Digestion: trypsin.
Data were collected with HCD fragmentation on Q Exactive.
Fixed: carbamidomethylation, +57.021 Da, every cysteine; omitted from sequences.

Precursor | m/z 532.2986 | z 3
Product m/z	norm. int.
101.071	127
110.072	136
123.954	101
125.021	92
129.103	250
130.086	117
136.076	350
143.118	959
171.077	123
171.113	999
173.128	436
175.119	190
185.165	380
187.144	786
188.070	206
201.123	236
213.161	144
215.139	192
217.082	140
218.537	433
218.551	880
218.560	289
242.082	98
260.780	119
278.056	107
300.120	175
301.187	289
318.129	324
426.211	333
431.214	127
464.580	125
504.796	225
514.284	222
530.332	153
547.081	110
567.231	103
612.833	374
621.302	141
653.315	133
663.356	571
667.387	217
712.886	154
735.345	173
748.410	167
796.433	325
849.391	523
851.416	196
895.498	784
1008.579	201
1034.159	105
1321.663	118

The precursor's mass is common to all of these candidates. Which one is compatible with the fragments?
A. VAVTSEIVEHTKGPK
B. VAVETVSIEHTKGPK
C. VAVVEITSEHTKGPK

The answer is A.

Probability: 0.99
Assigned peaks: b2 (171.113) | a2 (143.118) | y8 (895.498) | y12 2+ (663.356) | y11 2+ (612.833) | y7 (796.433) | int TSE (318.129) | y3 (301.187) | y1-H2O (129.103) | y9 2+ (504.796) | y6 (667.387) | y9 (1008.579) | int TSE-H2O (300.120) | y14 2+ (748.410) | y13 2+ (712.886) | y5 (530.332) | imm H (110.072) | int TSEI (431.214) | y1-NH3 (130.086)